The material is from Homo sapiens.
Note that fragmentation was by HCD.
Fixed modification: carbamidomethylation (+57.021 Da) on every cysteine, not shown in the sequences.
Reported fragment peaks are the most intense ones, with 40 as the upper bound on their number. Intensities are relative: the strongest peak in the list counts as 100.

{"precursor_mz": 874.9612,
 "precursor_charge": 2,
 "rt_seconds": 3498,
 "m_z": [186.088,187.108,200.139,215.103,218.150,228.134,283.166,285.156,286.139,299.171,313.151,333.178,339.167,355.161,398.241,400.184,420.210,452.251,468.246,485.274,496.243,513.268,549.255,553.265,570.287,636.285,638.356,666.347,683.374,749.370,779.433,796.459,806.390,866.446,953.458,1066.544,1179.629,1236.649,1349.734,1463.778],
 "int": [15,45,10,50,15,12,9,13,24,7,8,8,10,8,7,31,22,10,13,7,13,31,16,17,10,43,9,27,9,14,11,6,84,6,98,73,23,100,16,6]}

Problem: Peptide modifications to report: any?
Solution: No, none.

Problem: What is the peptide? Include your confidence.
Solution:
  DVANLGLLFGLSESDAK (very strong, 99%)

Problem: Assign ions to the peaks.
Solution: 218.150 is y2 | 333.178 is y3 | 420.210 is y4 | 549.255 is y5 | 636.285 is y6 | 749.370 is y7 | 806.390 is y8 | 953.458 is y9 | 1066.544 is y10 | 1179.629 is y11 | 1236.649 is y12 | 1349.734 is y13 | 1463.778 is y14 | 215.103 is b2 | 286.139 is b3 | 400.184 is b4 | 513.268 is b5 | 570.287 is b6 | 683.374 is b7 | 796.459 is b8 | 200.139 is y2-H2O | 496.243 is b5-NH3 | 553.265 is b6-NH3 | 666.347 is b7-NH3 | 779.433 is b8-NH3 | 187.108 is a2 | 485.274 is a5 | 866.446 is precursor-NH3²⁺ | 186.088 is internal AN | 228.134 is internal NL | 285.156 is internal VAN | 299.171 is internal ANL | 398.241 is internal VANL

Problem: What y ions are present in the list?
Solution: y2, y3, y4, y5, y6, y7, y8, y9, y10, y11, y12, y13 and y14.

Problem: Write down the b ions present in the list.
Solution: b2, b3, b4, b5, b6, b7 and b8.

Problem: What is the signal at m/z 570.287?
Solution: For m/z 570.287, the assignment is b6: the first 6 residues (DVANLG), charge 1+.